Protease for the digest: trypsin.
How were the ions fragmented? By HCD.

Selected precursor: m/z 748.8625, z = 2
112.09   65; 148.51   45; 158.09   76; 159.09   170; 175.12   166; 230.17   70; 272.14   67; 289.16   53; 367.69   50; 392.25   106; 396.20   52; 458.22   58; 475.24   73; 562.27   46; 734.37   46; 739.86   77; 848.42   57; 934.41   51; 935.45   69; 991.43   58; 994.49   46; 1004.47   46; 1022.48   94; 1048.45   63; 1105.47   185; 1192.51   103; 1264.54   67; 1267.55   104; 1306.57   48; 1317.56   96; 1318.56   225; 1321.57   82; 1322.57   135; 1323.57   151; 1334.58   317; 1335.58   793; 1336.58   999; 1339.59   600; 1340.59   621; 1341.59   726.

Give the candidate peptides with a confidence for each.
[TMTpro]-SGGGGGGGGSSWGGR [almost certain, 99%]

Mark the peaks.
112.09  immonium R-17
158.09  y1-17
159.09  immonium W
175.12  y1
272.14  y3-17
289.16  y3
392.25  b1
458.22  y4-17
475.24  y4
562.27  y5
734.37  b7
739.86  precursor-18^2+
848.42  b9
934.41  y11
935.45  b10
991.43  y12
994.49  a11
1004.47  b11-18
1022.48  b11
1048.45  y13
1105.47  y14